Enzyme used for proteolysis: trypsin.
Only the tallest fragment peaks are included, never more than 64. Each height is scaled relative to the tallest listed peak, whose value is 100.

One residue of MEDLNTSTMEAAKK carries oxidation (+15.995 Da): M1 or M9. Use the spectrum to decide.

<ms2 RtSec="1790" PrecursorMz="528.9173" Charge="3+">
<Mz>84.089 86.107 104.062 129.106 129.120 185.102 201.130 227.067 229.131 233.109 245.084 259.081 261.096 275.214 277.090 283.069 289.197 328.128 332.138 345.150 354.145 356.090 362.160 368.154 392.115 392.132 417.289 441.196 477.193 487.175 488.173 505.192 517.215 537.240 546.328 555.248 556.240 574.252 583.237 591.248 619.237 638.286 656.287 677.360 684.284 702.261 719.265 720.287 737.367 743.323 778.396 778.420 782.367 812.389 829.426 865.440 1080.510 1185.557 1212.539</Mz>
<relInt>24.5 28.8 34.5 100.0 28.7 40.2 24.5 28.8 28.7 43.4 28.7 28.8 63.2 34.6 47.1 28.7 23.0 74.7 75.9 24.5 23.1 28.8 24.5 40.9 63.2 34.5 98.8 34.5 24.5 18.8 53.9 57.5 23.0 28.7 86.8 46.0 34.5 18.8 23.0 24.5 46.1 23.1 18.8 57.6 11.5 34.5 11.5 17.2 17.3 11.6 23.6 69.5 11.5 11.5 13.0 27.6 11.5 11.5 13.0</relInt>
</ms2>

The site is M1, that is, M[Oxidation]EDLNTSTMEAAKK. Ion(s) b3 at 392.115, y6 at 677.360 and y7 at 778.420: match for M1, no match for M9.

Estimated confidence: 99%
Peak assignments:
277.090  b2
392.115  b3
417.289  y4
441.196  b4-CH4SO
505.192  b4
546.328  y5
591.248  a5
619.237  b5
656.287  b6-CH4SO
677.360  y6
720.287  b6
743.323  b7-CH4SO
778.420  y7
865.440  y8